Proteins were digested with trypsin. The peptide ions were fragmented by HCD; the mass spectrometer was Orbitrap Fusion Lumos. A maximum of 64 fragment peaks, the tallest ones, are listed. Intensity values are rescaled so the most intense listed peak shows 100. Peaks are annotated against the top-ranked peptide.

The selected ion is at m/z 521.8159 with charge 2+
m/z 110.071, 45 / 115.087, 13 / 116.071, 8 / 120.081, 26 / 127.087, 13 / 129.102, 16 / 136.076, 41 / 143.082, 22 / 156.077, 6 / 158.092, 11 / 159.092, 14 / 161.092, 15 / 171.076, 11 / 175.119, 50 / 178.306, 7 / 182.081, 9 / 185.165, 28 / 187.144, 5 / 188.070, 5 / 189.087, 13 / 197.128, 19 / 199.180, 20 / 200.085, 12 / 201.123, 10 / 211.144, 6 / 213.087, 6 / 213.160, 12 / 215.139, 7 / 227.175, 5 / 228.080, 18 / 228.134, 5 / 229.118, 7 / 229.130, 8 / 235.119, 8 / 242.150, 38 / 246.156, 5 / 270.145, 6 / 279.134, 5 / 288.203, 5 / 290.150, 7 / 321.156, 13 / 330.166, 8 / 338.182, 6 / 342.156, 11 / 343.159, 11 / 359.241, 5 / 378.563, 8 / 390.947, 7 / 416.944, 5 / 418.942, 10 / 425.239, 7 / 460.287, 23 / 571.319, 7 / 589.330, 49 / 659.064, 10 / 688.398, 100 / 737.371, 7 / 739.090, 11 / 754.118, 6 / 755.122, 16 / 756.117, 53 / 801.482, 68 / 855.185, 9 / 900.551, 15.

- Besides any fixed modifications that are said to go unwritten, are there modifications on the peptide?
  No, there is none to report.

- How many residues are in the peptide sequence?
  10 amino acid residues.

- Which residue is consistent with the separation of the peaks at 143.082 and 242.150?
  The gap amounts to 99.068; the matching residue is valine (V) at residue mass 99.068.

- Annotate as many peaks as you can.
  175.119: y1+, 246.156: y2+, 359.241: y3+, 460.287: y4+, 589.330: y5+, 688.398: y6+, 801.482: y7+, 900.551: y8+, 143.082: b2+, 242.150: b3+, 158.092: y1-NH3+, 229.130: y2-NH3+, 571.319: y5-H2O+, 115.087: a2+, 185.165: int VI-CO, 187.144: int TI-CO, 197.128: int TI-H2O, 201.123: int VE-CO, 213.160: int VI, 215.139: int TI, 229.118: int VE, 330.166: int VET

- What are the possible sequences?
  AAVIVETIAR
Estimated probability: 99%
Other candidates: -

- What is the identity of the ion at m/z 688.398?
  The ion at m/z 688.398 is y6+, corresponding to the last 6 residues (VETIAR), charge 1+.

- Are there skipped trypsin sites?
  No, none.

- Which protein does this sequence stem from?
  FAD-binding FR-type domain-containing protein (O3P69_005147, A0AAW0UE41), residues 86 to 95.